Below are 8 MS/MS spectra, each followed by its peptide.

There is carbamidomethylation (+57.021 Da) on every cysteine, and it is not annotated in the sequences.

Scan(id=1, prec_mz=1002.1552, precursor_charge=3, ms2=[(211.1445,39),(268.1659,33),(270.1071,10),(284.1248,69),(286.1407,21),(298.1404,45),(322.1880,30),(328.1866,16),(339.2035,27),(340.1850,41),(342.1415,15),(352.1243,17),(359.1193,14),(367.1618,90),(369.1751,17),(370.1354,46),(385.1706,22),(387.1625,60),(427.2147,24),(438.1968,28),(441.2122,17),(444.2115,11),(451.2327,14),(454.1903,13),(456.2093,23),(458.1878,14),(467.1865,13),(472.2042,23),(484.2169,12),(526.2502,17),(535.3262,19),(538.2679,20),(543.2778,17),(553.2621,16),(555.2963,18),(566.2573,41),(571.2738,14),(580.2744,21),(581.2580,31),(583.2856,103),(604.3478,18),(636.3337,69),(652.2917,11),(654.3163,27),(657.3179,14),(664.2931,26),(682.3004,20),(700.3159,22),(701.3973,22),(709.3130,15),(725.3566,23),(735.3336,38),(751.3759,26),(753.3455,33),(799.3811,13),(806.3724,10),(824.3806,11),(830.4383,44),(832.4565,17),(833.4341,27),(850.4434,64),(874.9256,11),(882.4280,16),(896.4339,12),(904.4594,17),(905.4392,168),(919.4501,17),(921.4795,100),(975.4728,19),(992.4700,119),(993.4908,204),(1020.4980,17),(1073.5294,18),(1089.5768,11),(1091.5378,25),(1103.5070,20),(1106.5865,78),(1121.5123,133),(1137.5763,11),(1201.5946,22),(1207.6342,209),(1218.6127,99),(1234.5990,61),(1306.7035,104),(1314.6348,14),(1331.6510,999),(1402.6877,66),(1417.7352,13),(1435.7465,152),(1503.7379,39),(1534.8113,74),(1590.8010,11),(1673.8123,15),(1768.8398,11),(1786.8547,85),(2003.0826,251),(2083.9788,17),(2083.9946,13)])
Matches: {"SGGNAPVPAVAPAEPADTAPLESPVEEEFR": "99%"}
Precursor mass error: -0.8 ppm
Cleavages seen: 19 of 29
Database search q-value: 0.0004
Source protein: DUF3090 domain-containing protein (SRIMR7_33215, A0ABY3Z9N3)
Peak annotations: 1331.6510 -> y11 | 905.4392 -> y7 | 1121.5123 -> y9 | 992.4700 -> y8 | 583.2856 -> b7 | 921.4795 -> b11 | 1218.6127 -> b14 | 1786.8547 -> y16 | 284.1248 -> PAD internal | 1402.6877 -> y12 | 850.4434 -> b10 | 1234.5990 -> y10 | 387.1625 -> b5 | 370.1354 -> b5-NH3 | 298.1404 -> PAE internal | 340.1850 -> PLE internal | 566.2573 -> b7-NH3 | 1503.7379 -> y13 | 211.1445 -> PL internal | 268.1659 -> APV internal | 581.2580 -> PAEPAD internal | 322.1880 -> y2 | 339.2035 -> PAVA internal | 751.3759 -> b9 | 456.2093 -> PADTA internal | 1201.5946 -> b14-NH3 | 385.1706 -> PADT internal | 580.2744 -> y4 | 1103.5070 -> y9-H2O | 535.3262 -> PVPAVA internal | 369.1751 -> APAE internal | 904.4594 -> b11-NH3 | 2083.9788 -> y19 | 553.2621 -> PADTAP internal | 709.3130 -> y5 | 1673.8123 -> b19 | 451.2327 -> y3 | 657.3179 -> y11-H2O++ | 1314.6348 -> y11-NH3 | 467.1865 -> b6-NH3 | 484.2169 -> b6 | 1089.5768 -> b13 | 1768.8398 -> y16-H2O

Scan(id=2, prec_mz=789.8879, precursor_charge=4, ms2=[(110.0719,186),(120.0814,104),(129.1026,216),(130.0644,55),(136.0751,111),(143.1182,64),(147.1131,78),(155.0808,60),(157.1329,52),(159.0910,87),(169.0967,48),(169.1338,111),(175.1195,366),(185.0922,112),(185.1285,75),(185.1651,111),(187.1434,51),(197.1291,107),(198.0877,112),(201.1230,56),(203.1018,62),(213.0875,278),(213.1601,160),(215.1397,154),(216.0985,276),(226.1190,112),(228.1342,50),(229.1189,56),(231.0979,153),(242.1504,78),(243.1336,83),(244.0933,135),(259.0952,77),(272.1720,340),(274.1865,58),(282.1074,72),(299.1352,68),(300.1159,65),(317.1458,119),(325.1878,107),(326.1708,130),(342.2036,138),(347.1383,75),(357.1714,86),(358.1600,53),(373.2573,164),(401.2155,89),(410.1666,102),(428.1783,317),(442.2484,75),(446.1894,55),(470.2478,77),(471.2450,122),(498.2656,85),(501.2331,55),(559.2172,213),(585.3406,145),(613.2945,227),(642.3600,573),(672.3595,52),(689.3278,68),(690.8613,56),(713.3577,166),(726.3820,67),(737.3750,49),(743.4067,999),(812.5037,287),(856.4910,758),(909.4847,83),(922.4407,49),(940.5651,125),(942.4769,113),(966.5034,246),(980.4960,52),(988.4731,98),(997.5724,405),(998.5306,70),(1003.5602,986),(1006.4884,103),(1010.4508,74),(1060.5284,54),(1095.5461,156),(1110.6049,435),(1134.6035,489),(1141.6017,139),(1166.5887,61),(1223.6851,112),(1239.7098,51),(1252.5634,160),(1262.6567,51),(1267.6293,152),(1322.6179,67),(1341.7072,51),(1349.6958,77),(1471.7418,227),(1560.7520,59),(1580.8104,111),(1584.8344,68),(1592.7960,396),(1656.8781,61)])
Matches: {"IEGVEHAWSAGDAAAVPDLTAEGPAKPDEPR": "90%"}
Precursor mass error: +2.1 ppm
Cleavages seen: 14 of 30
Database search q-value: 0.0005
Source protein: NADH dehydrogenase-like protein (SRIMR7_21370, A0ABY3Z3K9)
Peak annotations: 1592.7960 -> y15 | 175.1195 -> y1 | 272.1720 -> y2 | 966.5034 -> y9 | 613.2945 -> y5 | 110.0719 -> immonium H | 1252.5634 -> b12 | 1095.5461 -> y10 | 215.1397 -> a2 | 1267.6293 -> y12 | 401.2155 -> y3 | 159.0910 -> immonium W | 909.4847 -> y8 | 243.1336 -> b2 | 1166.5887 -> y11 | 690.8613 -> y13++ | 922.4407 -> b8

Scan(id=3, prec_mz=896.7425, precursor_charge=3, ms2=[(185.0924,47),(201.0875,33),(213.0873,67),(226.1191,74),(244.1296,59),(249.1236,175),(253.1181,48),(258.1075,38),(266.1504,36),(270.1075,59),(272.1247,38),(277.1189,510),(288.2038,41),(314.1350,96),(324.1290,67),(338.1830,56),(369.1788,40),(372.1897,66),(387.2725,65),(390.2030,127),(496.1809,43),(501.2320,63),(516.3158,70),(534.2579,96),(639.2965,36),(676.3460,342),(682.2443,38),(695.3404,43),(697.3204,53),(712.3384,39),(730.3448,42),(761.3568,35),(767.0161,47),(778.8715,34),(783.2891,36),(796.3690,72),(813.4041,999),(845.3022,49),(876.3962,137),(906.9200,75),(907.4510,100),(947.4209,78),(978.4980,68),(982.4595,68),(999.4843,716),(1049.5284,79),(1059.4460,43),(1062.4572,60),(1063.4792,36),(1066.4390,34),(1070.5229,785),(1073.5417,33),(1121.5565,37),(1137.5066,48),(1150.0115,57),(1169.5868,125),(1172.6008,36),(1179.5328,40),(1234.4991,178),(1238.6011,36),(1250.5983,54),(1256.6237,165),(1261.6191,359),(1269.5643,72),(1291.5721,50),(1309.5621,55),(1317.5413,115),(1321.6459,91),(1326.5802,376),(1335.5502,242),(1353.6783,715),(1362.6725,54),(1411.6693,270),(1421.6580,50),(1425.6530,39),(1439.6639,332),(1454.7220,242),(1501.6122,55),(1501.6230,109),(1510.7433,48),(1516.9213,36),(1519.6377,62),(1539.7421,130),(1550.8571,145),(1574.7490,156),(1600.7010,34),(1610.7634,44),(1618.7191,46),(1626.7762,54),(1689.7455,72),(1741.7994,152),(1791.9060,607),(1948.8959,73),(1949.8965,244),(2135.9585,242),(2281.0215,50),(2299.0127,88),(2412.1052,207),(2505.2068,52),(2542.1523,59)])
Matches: {"FEIYGEHADGDTPSVAWHCEVLR": "99%"}
Precursor mass error: -0.7 ppm
Cleavages seen: 18 of 22
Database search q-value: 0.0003
Source protein: C-methyltransferase CouO (couO2, A0ABY3YZ07)
Peak annotations: 813.4041 -> y6 | 1070.5229 -> y8 | 999.4843 -> y7 | 1353.6783 -> y11 | 277.1189 -> b2 | 676.3460 -> y5 | 1949.8965 -> y17 | 1335.5502 -> b12 | 1454.7220 -> y12 | 2135.9585 -> y19 | 2412.1052 -> y21 | 1234.4991 -> b11 | 249.1236 -> a2 | 1256.6237 -> y10 | 1741.7994 -> y15 | 876.3962 -> b7 | 390.2030 -> b3 | 1169.5868 -> y9 | 1317.5413 -> b12-H2O | 1501.6230 -> b14-H2O | 314.1350 -> DTP internal | 2299.0127 -> y20 | 947.4209 -> b8 | 906.9200 -> y16++ | 1689.7455 -> b16 | 516.3158 -> y4 | 982.4595 -> y7-NH3 | 324.1290 -> GEH internal | 372.1897 -> b3-H2O | 387.2725 -> y3 | 1519.6377 -> b14 | 1062.4572 -> b9 | 1150.0115 -> y20++ | 1626.7762 -> y14 | 2281.0215 -> y20-H2O | 767.0161 -> y20+++ | 185.0924 -> PS internal | 1618.7191 -> b15 | 288.2038 -> y2 | 1238.6011 -> y10-H2O | 1600.7010 -> b15-H2O

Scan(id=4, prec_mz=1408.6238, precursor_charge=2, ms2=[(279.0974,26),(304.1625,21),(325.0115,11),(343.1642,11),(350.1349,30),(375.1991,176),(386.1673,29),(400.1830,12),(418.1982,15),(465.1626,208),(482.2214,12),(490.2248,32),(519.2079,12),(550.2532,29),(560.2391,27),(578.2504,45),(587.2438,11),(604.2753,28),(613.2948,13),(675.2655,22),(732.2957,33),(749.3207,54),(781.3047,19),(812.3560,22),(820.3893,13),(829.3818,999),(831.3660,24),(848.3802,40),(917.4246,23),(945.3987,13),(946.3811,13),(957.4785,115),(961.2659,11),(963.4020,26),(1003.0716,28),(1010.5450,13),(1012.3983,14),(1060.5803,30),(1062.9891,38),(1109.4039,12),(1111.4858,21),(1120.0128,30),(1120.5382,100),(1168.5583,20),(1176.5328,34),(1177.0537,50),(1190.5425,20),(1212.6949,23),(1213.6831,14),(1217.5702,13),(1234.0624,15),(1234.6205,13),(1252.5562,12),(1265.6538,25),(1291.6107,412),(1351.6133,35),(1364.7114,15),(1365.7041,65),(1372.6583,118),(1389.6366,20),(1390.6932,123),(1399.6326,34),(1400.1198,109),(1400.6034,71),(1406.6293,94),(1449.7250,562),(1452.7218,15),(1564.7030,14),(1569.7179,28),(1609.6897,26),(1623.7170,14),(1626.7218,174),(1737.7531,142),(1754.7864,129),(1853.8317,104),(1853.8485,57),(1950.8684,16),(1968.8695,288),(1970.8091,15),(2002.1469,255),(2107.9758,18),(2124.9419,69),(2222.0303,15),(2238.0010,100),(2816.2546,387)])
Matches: {"DAYDINGVDVQGYDGNYKPQNDAER": "99%"}
Precursor mass error: +0.3 ppm
Cleavages seen: 19 of 24
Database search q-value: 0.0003
Source protein: UPF0182 protein SRIMR7_13485 (SRIMR7_13485, A0ABY3YYN7)
Peak annotations: 829.3818 -> y7 | 1291.6107 -> y11 | 2816.2546 -> p | 1968.8695 -> y17 | 465.1626 -> b4 | 375.1991 -> y3 | 1626.7218 -> y14 | 1737.7531 -> y15-NH3 | 1754.7864 -> y15 | 957.4785 -> y8 | 1400.1198 -> p-NH3++ | 1120.5382 -> y9 | 1406.6293 -> y12 | 2124.9419 -> y19 | 1853.8485 -> y16 | 749.3207 -> b7 | 578.2504 -> b5 | 848.3802 -> b8 | 1062.9891 -> y19++ | 1399.6326 -> p-H2O++ | 1176.5328 -> y21++ | 732.2957 -> b7-NH3 | 490.2248 -> y4 | 350.1349 -> b3 | 1120.0128 -> y20++ | 550.2532 -> a5 | 386.1673 -> NGVD internal | 604.2753 -> y5 | 1569.7179 -> y13 | 560.2391 -> b5-H2O | 963.4020 -> b9 | 279.0974 -> YD internal | 1609.6897 -> y14-NH3 | 831.3660 -> b8-NH3 | 812.3560 -> y7-NH3 | 675.2655 -> b6-NH3 | 1111.4858 -> y20-NH3++ | 304.1625 -> y2 | 1190.5425 -> b11 | 1950.8684 -> y17-H2O | 1970.8091 -> b18-NH3 | 1234.0624 -> y22++ | 946.3811 -> b9-NH3 | 945.3987 -> b9-H2O | 820.3893 -> a8 | 1217.5702 -> y10-NH3 | 400.1830 -> DING internal | 587.2438 -> y5-NH3 | 343.1642 -> DIN internal

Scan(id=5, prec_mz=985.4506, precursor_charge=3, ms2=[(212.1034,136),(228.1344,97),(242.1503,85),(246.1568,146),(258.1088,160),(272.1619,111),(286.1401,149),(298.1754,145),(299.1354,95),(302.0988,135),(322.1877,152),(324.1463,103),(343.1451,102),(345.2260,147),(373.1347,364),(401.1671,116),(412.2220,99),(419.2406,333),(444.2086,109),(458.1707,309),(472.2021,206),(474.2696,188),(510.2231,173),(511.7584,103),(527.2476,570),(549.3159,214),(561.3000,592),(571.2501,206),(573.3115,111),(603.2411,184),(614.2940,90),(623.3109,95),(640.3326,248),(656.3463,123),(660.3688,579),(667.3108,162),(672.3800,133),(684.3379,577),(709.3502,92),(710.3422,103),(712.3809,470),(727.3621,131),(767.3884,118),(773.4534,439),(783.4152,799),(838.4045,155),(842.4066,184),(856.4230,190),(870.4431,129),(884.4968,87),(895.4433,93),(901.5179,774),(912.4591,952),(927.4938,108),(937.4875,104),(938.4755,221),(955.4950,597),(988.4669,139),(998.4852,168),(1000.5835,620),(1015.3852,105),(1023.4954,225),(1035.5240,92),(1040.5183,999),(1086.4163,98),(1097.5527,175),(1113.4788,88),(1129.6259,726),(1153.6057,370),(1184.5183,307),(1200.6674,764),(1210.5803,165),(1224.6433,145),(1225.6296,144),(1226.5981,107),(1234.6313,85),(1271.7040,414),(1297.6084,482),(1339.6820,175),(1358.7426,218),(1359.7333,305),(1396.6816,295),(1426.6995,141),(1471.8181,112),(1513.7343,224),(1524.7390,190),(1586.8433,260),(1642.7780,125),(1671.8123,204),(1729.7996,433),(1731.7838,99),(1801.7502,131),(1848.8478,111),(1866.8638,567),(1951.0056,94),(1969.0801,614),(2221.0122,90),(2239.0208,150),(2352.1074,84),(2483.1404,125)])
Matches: {"ADADVMIWWHSESSDALQEAYNLFR": "99%"}
Precursor mass error: -1.4 ppm
Cleavages seen: 19 of 24
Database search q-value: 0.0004
Source protein: Coproheme decarboxylase (cld, A0ABY3YWL2)
Peak annotations: 1040.5183 -> y8 | 912.4591 -> y7 | 783.4152 -> y6 | 1866.8638 -> y16 | 712.3809 -> y5 | 1729.7996 -> y15 | 1153.6057 -> y9 | 373.1347 -> b4 | 1023.4954 -> y8-NH3 | 1513.7343 -> y13 | 549.3159 -> y4 | 472.2021 -> b5 | 603.2411 -> b6 | 1339.6820 -> y11 | 510.2231 -> WWH internal | 258.1088 -> b3 | 322.1877 -> y2 | 2239.0208 -> y18 | 286.1401 -> ADV internal | 1224.6433 -> y10 | 1426.6995 -> y12 | 302.0988 -> DAD internal | 1801.7502 -> b16 | 1642.7780 -> y14 | 2483.1404 -> y20 | 401.1671 -> DADV internal | 1848.8478 -> y16-H2O | 444.2086 -> a5 | 511.7584 -> y8-H2O++ | 623.3109 -> IWWH internal | 895.4433 -> y7-NH3 | 2221.0122 -> y18-H2O | 1113.4788 -> b20-NH3++ | 2352.1074 -> y19

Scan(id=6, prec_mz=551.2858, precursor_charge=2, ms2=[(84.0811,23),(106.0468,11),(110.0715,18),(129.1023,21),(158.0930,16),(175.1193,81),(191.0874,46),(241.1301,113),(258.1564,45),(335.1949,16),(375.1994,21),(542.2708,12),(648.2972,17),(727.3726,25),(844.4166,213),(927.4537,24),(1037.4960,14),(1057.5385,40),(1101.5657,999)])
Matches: {"TRPVGSEAER": "90%"}
Precursor mass error: -0.4 ppm
Cleavages seen: 4 of 9
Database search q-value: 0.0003
Source protein: 3-oxoacyl-[acyl-carrier-protein] reductase FabG1 (fabG1, A0ABY3YS77)
Peak annotations: 1101.5657 -> p | 844.4166 -> y8 | 241.1301 -> b2-NH3 | 175.1193 -> y1 | 258.1564 -> b2 | 727.3726 -> b7 | 927.4537 -> b9 | 375.1994 -> y3 | 648.2972 -> y6 | 158.0930 -> y1-NH3

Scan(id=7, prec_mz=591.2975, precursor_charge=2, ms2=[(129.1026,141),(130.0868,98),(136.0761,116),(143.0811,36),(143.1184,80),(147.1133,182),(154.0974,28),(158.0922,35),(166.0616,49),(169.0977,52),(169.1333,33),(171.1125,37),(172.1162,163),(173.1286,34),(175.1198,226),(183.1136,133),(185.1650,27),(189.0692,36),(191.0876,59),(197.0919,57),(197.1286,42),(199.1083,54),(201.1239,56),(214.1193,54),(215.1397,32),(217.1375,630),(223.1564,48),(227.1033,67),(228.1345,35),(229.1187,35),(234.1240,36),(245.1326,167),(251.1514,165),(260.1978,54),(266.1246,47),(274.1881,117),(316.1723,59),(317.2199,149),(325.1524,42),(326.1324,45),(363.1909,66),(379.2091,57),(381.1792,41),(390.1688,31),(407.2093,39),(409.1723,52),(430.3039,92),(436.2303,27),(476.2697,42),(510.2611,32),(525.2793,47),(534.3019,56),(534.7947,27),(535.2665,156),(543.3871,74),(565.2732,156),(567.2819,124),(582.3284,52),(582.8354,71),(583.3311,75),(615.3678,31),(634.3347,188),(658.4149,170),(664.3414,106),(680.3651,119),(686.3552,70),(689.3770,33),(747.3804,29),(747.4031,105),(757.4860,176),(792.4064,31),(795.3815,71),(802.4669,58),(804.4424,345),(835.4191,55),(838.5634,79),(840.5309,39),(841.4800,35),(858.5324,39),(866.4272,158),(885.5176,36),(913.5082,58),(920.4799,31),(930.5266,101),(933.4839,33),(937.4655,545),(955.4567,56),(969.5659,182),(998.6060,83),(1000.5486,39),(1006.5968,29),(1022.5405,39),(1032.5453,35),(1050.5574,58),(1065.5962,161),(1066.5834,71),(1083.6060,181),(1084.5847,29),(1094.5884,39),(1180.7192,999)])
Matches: {"MIAADLGFSEK": "99%"}
Precursor mass error: +0.5 ppm
Cleavages seen: 9 of 10
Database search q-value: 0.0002
Source protein: ABC transporter glutamine-binding protein GlnH (glnH3, A0ABY3Z228)
Peak annotations: 217.1375 -> a2 | 937.4655 -> y9 | 147.1133 -> y1 | 245.1326 -> b2 | 866.4272 -> y8 | 129.1026 -> y1-H2O | 567.2819 -> y5 | 680.3651 -> y6 | 130.0868 -> y1-NH3 | 795.3815 -> y7 | 363.1909 -> y3 | 316.1723 -> b3 | 1050.5574 -> y10 | 1032.5453 -> y10-H2O | 510.2611 -> y4

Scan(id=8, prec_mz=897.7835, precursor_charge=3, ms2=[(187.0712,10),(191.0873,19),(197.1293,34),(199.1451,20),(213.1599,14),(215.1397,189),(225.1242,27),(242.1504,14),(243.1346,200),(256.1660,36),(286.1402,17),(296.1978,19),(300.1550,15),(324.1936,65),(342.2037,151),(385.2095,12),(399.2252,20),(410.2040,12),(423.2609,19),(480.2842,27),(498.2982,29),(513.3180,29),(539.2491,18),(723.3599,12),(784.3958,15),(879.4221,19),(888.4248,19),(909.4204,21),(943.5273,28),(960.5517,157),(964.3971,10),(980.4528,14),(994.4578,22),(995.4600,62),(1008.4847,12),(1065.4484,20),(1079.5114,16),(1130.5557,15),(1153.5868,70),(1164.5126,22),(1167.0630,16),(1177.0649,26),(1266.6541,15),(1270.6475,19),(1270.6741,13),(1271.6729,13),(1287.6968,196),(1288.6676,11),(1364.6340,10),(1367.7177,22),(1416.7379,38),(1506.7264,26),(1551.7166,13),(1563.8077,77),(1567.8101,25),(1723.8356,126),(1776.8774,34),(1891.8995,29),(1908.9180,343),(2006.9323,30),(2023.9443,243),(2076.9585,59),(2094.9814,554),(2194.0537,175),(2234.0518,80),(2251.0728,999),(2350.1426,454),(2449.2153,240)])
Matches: {"EIVVGVADNACFEPTEPGHRPQLR": "99%"}
Precursor mass error: +1.9 ppm
Cleavages seen: 13 of 23
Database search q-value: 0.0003
Source protein: Inosamine-phosphate amidinotransferase 1 (strB1, A0ABY3ZDF8)
Peak annotations: 2251.0728 -> y20 | 2094.9814 -> y18 | 2350.1426 -> y21 | 1908.9180 -> y16 | 2023.9443 -> y17 | 2449.2153 -> y22 | 243.1346 -> b2 | 1287.6968 -> y11 | 215.1397 -> a2 | 2194.0537 -> y19 | 960.5517 -> y8 | 342.2037 -> b3 | 1723.8356 -> y14 | 2234.0518 -> y20-NH3 | 1563.8077 -> y13 | 324.1936 -> b3-H2O | 2076.9585 -> y18-H2O | 1416.7379 -> y12 | 256.1660 -> VVG internal | 1776.8774 -> y15-H2O | 2006.9323 -> y17-NH3 | 498.2982 -> b5 | 513.3180 -> y4 | 1891.8995 -> y16-NH3 | 943.5273 -> y8-NH3 | 480.2842 -> b5-H2O | 225.1242 -> b2-H2O | 199.1451 -> VV internal | 423.2609 -> b4-H2O | 286.1402 -> VAD internal | 1167.0630 -> y21-NH3++ | 242.1504 -> QL internal | 213.1599 -> IV internal | 1271.6729 -> y11-NH3 isotope | 1270.6741 -> y11-NH3 | 187.0712 -> AD internal

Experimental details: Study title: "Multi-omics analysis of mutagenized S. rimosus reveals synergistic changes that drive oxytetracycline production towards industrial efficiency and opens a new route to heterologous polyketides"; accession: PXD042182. The material is from Streptomyces rimosus subsp. rimosus. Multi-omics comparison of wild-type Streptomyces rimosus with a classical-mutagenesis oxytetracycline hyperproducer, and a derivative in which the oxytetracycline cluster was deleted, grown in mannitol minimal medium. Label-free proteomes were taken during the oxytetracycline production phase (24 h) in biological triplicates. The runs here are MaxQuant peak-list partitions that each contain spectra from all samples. Enzymatic digestion was performed using trypsin. Data were collected on Q Exactive HF. Charge deconvolution was applied to those fragments whose charge was readable.